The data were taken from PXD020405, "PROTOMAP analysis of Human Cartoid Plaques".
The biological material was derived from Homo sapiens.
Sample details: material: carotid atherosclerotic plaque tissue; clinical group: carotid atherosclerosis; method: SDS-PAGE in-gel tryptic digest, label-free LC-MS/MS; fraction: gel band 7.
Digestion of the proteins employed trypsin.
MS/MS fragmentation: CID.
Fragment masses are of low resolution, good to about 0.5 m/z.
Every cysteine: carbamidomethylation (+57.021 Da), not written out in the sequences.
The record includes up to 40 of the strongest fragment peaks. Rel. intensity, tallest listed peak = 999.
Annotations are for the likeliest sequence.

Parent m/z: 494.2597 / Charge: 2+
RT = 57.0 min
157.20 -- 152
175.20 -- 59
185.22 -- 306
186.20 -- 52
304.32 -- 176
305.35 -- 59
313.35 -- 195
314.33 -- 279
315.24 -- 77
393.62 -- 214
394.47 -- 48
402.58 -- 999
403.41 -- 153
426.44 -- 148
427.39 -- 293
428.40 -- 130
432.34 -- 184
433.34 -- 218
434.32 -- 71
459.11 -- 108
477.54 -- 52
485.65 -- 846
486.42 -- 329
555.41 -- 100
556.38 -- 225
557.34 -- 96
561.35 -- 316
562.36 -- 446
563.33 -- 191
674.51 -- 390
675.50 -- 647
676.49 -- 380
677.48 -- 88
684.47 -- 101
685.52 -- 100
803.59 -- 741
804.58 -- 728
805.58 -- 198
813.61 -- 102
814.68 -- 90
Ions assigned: -
Assignment: none found